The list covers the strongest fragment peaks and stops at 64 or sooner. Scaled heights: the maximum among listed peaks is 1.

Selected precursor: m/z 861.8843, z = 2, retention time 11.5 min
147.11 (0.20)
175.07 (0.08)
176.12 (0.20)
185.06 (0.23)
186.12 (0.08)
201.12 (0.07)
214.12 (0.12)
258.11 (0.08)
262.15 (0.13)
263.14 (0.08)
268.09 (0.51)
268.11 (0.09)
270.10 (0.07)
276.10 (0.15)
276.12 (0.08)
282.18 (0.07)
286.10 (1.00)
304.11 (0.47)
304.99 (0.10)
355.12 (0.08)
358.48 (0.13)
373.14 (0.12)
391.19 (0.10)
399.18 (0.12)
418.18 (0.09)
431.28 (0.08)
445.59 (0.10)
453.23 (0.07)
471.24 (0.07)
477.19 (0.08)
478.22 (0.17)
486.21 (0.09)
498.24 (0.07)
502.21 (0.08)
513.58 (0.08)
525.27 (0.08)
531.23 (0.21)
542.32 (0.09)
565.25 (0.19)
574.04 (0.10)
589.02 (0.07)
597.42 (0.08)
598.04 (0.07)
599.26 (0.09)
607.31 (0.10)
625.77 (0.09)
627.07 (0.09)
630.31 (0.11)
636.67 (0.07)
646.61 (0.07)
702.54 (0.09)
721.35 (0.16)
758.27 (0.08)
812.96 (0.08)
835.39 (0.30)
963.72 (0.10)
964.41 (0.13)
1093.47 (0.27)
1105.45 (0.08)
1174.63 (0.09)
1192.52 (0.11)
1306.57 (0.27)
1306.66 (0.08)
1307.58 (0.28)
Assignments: y2 262.15; y3 391.19; y4 478.22; y5 565.25; y7 721.35; y8 835.39; y8 2+ 418.18; y9 964.41; y10 1093.47; y11 1192.52; y12 1306.57; b3 304.11; b5 531.23; b6 630.31; b2-H2O 185.06; b3-H2O 286.10; b4-H2O 399.18; a2 175.07; a3 276.12; internal NV-CO 186.12; internal NV 214.12; y12 iso1 1307.58
Rank 1: DSTINVEENGVSSESR
Chance of being right: 99%
Modified residues: none | Monoisotopic mass: 1721.7704 Da | Backbone bonds with an ion: 11 of 15 | Neutral mass: 1721.754 Da

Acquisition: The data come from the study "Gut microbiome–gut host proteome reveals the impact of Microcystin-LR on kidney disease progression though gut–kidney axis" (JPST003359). The digestion used trypsin.